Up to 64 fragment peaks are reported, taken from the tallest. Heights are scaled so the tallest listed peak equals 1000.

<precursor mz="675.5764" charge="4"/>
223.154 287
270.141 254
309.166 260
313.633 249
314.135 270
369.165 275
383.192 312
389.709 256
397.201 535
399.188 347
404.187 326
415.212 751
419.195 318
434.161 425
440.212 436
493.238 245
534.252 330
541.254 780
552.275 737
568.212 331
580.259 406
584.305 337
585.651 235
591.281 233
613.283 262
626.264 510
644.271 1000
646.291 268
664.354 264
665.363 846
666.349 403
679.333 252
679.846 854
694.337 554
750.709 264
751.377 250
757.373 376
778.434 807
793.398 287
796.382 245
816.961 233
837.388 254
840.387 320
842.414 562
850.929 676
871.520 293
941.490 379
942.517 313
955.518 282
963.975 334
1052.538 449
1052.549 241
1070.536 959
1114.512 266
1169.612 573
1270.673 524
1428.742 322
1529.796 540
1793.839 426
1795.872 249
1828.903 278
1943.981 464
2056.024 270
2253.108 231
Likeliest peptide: AVC(cam)TPDIGGQGNTASTVEYILHHMK - 99%
Modified residues: carbamidomethylation on C3; Chemical formula: C115H183N33O38S2; Mass error: -2.9 ppm; Bonds covered: 13 of 24; Taxon: Mus musculus; Observed mass: 2698.276 Da; Order taken from the database: A1-D6, I7-G9, G11-N12, A14-S15, H23-K25
Annotated peaks:
223.154 287 (unknown)
270.141 254 (unknown)
309.166 260 (unknown)
313.633 249 (unknown)
314.135 270 (int TPD)
369.165 275 (unknown)
383.192 312 (int PDIG)
389.709 256 (unknown)
397.201 535 (y3-H2O)
399.188 347 (unknown)
404.187 326 (unknown)
415.212 751 (y3)
419.195 318 (unknown)
434.161 425 (unknown)
440.212 436 (int PDIGG)
493.238 245 (unknown)
534.252 330 (unknown)
541.254 780 (unknown)
552.275 737 (y4)
568.212 331 (unknown)
580.259 406 (unknown)
584.305 337 (unknown)
585.651 235 (unknown)
591.281 233 (unknown)
613.283 262 (unknown)
626.264 510 (b6-H2O)
644.271 1000 (b6)
646.291 268 (unknown)
664.354 264 (unknown)
665.363 846 (y5)
666.349 403 (unknown)
679.333 252 (unknown)
679.846 854 (unknown)
694.337 554 (unknown)
750.709 264 (unknown)
751.377 250 (unknown)
757.373 376 (unknown)
778.434 807 (y6)
793.398 287 (unknown)
796.382 245 (unknown)
816.961 233 (unknown)
837.388 254 (unknown)
840.387 320 (unknown)
842.414 562 (y15-NH3^2)
850.929 676 (y15^2)
871.520 293 (unknown)
941.490 379 (y7)
942.517 313 (unknown)
955.518 282 (unknown)
963.975 334 (unknown)
1052.538 449 (y8-H2O)
1052.549 241 (unknown)
1070.536 959 (y8)
1114.512 266 (unknown)
1169.612 573 (y9)
1270.673 524 (y10)
1428.742 322 (y12)
1529.796 540 (y13)
1793.839 426 (unknown)
1795.872 249 (unknown)
1828.903 278 (y16)
1943.981 464 (unknown)
2056.024 270 (y19)
2253.108 231 (unknown)

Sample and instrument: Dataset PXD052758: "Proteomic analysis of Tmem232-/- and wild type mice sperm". The sample comes from Mus musculus. Experimental condition: material: sperm from caudal epididymis; time: 8 weeks old; multiplexed genotypes: Tmem232 knockout and wild type. The digesting enzyme was trypsin. These spectra were measured on timsTOF Pro. Fragment peaks have been charge-reduced to 1+ wherever their charge could be determined.